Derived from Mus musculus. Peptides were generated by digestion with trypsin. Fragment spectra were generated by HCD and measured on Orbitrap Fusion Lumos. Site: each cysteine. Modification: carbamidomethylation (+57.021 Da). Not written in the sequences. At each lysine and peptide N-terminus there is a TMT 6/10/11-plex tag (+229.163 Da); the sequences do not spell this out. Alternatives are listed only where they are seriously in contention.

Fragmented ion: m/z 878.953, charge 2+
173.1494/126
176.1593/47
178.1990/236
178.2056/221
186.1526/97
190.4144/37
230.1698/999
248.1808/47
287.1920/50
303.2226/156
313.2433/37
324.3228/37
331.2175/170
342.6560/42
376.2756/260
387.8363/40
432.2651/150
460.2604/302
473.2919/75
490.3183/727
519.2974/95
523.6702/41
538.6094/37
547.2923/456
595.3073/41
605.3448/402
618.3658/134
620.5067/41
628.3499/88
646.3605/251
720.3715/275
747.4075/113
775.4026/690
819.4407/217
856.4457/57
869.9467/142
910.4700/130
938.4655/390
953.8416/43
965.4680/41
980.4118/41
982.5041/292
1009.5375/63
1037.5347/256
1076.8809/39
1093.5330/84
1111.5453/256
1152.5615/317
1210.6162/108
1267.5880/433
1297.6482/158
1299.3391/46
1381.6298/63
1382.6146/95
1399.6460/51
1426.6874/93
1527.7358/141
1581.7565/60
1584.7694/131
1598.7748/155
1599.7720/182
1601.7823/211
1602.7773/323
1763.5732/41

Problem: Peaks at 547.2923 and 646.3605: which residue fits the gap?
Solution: Observed 99.0682, residue mass 99.0684, matched to valine (V).

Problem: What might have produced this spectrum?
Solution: {"TESVEYVDDNK": "99%"}

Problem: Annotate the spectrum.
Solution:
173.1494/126 ?
176.1593/47 ?
178.1990/236 ?
178.2056/221 ?
186.1526/97 ?
190.4144/37 ?
230.1698/999 cleaved tag
248.1808/47 ?
287.1920/50 ?
303.2226/156 a1
313.2433/37 ?
324.3228/37 ?
331.2175/170 b1
342.6560/42 ?
376.2756/260 y1
387.8363/40 ?
432.2651/150 a2
460.2604/302 b2
473.2919/75 y2-NH3
490.3183/727 y2
519.2974/95 a3
523.6702/41 ?
538.6094/37 ?
547.2923/456 b3
595.3073/41 ?
605.3448/402 y3
618.3658/134 a4
620.5067/41 ?
628.3499/88 b4-H2O
646.3605/251 b4
720.3715/275 y4
747.4075/113 a5
775.4026/690 b5
819.4407/217 y5
856.4457/57 ?
869.9467/142 parent-H2O(2+)
910.4700/130 a6
938.4655/390 b6
953.8416/43 ?
965.4680/41 y6-NH3
980.4118/41 ?
982.5041/292 y6
1009.5375/63 a7
1037.5347/256 b7
1076.8809/39 ?
1093.5330/84 y7-H2O
1111.5453/256 y7
1152.5615/317 b8
1210.6162/108 y8
1267.5880/433 b9
1297.6482/158 y9
1299.3391/46 ?
1381.6298/63 b10
1382.6146/95 ?
1399.6460/51 ?
1426.6874/93 y10
1527.7358/141 ?
1581.7565/60 ?
1584.7694/131 ?
1598.7748/155 ?
1599.7720/182 ?
1601.7823/211 ?
1602.7773/323 ?
1763.5732/41 ?